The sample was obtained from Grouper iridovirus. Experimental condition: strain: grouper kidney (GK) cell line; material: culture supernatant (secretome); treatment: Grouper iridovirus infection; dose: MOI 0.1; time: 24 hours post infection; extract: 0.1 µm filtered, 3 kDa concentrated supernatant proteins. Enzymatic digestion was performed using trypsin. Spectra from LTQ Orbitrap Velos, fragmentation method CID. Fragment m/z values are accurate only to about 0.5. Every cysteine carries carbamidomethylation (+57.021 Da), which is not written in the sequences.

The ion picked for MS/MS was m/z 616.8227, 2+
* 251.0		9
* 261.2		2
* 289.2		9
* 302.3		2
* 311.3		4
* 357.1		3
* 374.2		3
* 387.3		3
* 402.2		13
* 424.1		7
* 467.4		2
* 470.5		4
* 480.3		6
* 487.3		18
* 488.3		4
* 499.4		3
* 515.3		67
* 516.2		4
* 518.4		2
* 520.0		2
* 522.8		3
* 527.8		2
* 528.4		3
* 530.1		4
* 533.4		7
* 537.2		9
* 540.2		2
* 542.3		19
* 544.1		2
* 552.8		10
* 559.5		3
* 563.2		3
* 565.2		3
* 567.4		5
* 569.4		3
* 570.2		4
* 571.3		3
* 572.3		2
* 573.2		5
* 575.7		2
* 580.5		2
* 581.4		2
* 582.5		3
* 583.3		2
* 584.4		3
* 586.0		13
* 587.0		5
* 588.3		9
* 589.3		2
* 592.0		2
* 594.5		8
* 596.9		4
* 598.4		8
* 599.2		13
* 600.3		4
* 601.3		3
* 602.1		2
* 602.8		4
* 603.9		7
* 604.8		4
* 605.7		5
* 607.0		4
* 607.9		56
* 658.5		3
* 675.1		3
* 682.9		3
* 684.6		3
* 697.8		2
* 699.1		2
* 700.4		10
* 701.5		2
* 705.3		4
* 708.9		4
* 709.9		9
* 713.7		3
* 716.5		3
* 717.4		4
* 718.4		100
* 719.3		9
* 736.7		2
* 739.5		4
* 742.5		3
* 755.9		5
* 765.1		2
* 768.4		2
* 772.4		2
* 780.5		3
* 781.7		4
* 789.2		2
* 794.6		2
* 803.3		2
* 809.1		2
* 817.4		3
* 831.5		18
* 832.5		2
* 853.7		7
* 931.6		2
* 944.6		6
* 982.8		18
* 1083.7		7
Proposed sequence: GACLLPKIETM [99%]
Mods: only the fixed ones | Chemical formula: C53H93N13O16S2 | Calculated monoisotopic mass: 1231.6305 Da | Precursor error: +0.3 ppm | Bond coverage: 7 of 10 | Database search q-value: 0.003 | Protein: Albumin (ALB, P02769) | Taxon: Bos taurus | Precursor neutral mass: 1231.631 Da | Specificity: one end was not made by the enzyme
Peak labels: y_2 251.0; a_3 261.2; b_3 289.2; a_4 374.2; b_4 402.2; a_5 487.3; b_5 515.3; b_5 13C 516.2; b_10^2+ 542.3; y_9^2+ 552.8; y_10^2+ 588.3; b_6-H2O 594.5; prec-H2O^2+ 607.9; y_6-H2O 700.4; y_6-H2O 13C 701.5; y_6 718.4; y_6 13C 719.3; y_7 831.5; y_7 13C 832.5; y_8 944.6; b_9 982.8; b_10 1083.7